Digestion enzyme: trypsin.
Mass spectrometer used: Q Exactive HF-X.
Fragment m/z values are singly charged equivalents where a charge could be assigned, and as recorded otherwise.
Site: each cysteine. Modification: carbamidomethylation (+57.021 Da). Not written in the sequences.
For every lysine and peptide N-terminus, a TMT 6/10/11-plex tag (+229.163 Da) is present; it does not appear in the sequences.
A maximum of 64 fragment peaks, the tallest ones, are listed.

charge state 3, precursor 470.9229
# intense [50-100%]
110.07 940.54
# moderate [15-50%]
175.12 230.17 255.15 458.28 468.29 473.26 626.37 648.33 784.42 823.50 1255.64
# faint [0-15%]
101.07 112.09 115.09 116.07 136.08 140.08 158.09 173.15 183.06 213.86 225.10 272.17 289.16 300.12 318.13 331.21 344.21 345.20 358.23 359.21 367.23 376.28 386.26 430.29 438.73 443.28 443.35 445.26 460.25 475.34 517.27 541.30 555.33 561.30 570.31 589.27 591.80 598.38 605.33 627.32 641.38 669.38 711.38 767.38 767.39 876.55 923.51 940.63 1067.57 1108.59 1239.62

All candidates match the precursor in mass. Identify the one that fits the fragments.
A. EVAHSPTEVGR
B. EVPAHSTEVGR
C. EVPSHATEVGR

B
Totals of matched b and y ions: 6 for A, 9 for B and 7 for C.

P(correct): 99%
Peak assignments: 110.07 imm. H; 112.09 imm. R-NH3; 158.09 y1-NH3; 175.12 y1; 230.17 cleaved tag; 300.12 internal STE-H2O; 318.13 internal STE; 331.21 y3; 359.21 b1; 430.29 a2; 458.28 b2; 460.25 y4; 555.33 b3; 561.30 y5; 598.38 a4; 626.37 b4; 648.33 y6; 767.38 y7-H2O